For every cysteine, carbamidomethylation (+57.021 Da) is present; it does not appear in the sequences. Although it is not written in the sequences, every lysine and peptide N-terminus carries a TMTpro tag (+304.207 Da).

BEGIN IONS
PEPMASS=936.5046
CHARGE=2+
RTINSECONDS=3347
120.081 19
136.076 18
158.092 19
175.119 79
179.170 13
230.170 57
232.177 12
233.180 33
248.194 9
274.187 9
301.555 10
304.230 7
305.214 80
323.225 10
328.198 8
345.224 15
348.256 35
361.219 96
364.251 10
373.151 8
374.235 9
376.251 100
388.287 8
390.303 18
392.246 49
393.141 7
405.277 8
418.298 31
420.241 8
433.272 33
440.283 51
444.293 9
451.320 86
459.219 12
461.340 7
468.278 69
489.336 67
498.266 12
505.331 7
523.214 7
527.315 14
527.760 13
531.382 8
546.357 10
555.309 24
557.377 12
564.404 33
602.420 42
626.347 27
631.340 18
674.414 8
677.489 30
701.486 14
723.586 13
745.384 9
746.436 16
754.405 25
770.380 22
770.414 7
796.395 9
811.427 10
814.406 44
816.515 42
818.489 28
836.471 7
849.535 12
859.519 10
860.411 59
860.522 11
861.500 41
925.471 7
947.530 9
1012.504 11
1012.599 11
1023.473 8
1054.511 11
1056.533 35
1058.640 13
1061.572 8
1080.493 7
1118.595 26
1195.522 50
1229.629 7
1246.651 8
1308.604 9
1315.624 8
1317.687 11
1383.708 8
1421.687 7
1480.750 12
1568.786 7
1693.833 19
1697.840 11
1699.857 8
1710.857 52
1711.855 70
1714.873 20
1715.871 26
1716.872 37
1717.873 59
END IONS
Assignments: y1 = 175.119; y2 = 274.187; y3 = 345.224; y4 = 444.293; y5 = 557.377; y7 = 818.489; y8 = 947.530; y9 = 1061.572; y10 = 1118.595; y11 = 1246.651; y12 = 1317.687; y13 = 1480.750; b1 = 392.246; b2 = 555.309; b3 = 626.347; b4 = 754.405; b5 = 811.427; b6 = 925.471; b7 = 1054.511; b9 = 1315.624; y1-17 = 158.092; y3-17 = 328.198; y11-17 = 1229.629; a1 = 364.251; a2 = 527.315; immonium F = 120.081; immonium Y = 136.076; tag ion = 305.214
Best candidate: SYAQGNEFNLVAVR
Confidence: near certain, 99%
Mods: only the fixed ones; Monoisotopic mass: 1870.9862 Da; Observed mass: 1870.995 Da

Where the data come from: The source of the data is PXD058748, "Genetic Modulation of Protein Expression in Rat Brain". The sample was taken from Rattus norvegicus. Conditions of this sample: material: whole brain. Protease used: trypsin. These are HCD spectra acquired on Orbitrap Fusion.